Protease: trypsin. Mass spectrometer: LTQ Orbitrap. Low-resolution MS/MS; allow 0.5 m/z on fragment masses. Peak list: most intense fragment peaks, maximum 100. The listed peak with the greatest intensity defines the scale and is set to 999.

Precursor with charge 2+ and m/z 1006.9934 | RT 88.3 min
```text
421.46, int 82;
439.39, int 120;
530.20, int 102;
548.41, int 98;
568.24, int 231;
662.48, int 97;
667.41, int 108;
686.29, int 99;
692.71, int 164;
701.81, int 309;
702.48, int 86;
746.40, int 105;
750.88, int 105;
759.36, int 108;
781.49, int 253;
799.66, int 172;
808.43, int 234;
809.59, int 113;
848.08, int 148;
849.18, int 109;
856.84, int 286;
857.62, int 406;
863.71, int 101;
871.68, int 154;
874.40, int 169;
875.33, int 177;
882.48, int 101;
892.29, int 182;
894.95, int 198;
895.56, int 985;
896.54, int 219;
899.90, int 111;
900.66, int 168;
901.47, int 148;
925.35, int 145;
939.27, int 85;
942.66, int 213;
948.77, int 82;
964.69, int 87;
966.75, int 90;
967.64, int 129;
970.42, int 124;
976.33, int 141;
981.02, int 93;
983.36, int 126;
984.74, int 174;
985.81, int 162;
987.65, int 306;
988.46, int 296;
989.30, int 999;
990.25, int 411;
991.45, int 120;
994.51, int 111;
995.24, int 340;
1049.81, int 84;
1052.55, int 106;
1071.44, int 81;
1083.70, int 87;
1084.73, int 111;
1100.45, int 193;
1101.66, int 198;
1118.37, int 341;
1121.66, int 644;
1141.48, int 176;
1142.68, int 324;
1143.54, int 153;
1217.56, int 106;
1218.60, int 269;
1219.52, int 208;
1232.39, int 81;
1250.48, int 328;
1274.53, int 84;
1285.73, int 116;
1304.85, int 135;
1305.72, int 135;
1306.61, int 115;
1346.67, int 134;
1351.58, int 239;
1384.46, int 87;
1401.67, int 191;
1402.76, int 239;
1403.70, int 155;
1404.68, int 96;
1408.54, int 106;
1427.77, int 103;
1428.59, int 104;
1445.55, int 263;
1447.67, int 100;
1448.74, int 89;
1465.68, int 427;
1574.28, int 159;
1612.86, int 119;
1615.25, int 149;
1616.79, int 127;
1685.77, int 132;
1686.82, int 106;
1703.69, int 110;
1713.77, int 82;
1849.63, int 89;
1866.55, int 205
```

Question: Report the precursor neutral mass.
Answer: A neutral mass of 2011.972 Da follows from (m/z − 1.00728) × 2.

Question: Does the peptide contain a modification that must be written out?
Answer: No reportable modification.

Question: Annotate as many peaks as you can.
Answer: y4 (568.24), y5 +V (667.41), y6 +N (781.49), y7 +N (895.56), y9 +II (1121.66), y10 +E (1250.48), y11 +T (1351.58), y12 +N (1465.68), y13 +F (1612.86), y14 +T (1713.77), y14²⁺ (857.62), b8 (892.29), b10 +II (1118.37), b12 +NN (1346.67), b13 +V (1445.55), b15 +EE (1703.69), y12-H2O (1447.67), b5-H2O (530.20), b7-NH3 (746.40), b8-H2O (874.40), b8-NH3 (875.33), b10-H2O (1100.45), b13-NH3 (1428.59), b15-H2O (1685.77), y7 13C (896.54), y12-H2O 13C (1448.74), b15-H2O 13C (1686.82)

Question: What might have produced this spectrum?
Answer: VAETFNTEIINNVEEYK
Est. probability: 99%

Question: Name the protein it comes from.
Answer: Methylenetetrahydrofolate dehydrogenase [NAD(+)] (MTD1, Q02046), residues 13 to 29.